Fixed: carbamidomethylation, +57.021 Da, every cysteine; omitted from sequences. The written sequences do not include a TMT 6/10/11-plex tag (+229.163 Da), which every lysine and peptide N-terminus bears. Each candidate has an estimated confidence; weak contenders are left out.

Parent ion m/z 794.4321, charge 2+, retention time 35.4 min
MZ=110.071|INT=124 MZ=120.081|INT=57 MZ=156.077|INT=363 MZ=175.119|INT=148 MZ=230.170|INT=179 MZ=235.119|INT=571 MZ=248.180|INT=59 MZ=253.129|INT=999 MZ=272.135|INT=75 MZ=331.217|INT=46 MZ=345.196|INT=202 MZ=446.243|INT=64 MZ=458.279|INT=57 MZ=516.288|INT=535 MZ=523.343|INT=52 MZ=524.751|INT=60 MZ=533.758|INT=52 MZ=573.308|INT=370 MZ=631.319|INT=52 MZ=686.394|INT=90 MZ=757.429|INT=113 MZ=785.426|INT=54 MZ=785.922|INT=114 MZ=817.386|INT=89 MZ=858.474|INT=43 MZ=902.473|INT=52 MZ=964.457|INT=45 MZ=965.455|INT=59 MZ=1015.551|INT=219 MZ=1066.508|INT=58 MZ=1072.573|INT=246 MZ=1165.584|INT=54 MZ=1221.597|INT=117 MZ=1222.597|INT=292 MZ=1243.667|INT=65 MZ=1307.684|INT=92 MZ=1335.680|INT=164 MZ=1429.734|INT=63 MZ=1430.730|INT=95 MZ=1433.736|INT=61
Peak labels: 175.119 [y1 +R], 516.288 [y4 +VQN], 631.319 [y5 +D], 902.473 [y8 +ATV], 1015.551 [y9 +L], 1243.667 [y11 +LD], 345.196 [b1 +D], 458.279 [b2 +L], 573.308 [b3 +D], 686.394 [b4 +L], 757.429 [b5 +A], 858.474 [b6 +T], 1072.573 [b8 +VD], 272.135 [y2-NH3], 785.426 [prec-H2O 2+], 785.922 [prec-NH3 2+], 230.170 [intact tag]
Best match: DLDLATVDVQNR, 99%
Modified residues: only the fixed ones | Molecular formula: C64[13C]4H115N18[15N]O24 | Share of listed intensity explained: 42% | Bonds covered: 9 of 11 | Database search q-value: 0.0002 | Residues the ladder does not order: V9-N11

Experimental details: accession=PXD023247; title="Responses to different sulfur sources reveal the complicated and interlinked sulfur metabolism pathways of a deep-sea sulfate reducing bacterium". Species: Oceanidesulfovibrio marinus. Sample details: run type: fraction series; strain: CS1; material: cells. The digest was prepared with trypsin. Fragmentation: HCD; instrument: Q Exactive Plus.